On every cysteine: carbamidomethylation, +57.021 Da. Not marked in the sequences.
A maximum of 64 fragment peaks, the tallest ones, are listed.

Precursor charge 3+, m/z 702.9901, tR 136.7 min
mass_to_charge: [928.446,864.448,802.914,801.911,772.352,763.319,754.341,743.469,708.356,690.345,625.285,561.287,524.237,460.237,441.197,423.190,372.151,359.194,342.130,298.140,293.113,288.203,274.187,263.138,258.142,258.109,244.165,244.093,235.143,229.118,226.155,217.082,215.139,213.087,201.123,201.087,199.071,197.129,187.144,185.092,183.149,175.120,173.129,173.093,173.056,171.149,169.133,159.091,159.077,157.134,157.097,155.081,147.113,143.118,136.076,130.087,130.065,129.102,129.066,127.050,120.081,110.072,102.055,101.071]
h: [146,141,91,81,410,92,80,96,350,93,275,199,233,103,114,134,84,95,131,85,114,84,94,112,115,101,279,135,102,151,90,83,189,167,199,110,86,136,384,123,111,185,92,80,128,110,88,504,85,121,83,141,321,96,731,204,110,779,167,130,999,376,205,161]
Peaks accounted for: y1 (147.113); y3 (423.190); y4 (524.237); y5 (625.285); y6 (772.352); y8 (928.446); b2 (173.056); b3 (244.093); b5 (372.151); b8 (763.319); y1-H2O (129.102); y1-NH3 (130.087); y2-H2O (258.142); y3-CH4SO (359.194); y4-CH4SO (460.237); y5-CH4SO (561.287); y6-CH4SO (708.356); y6-H2O (754.341); y8-CH4SO (864.448); int(GAE) (258.109); imm(E) (102.055); imm(F) (120.081); imm(Y) (136.076)
Peptide: GDAGAEYVVESTGVFTTM(ox)EK - 99%
Modifications: oxidation on M18
Molecular formula: C90H139N21O35S
Error: +1.0 ppm
Order not shown by the fragments: G1-D2, G4-A5, E6-V8, V9-T12, G13-V14, M18-E19

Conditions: Taxonomy: Homo sapiens. Conditions of this sample: material: peripheral blood mononuclear cells; treatment: inflammatory stimulation plus dexamethasone; extract: cytoplasmic proteins. Frag. method: HCD.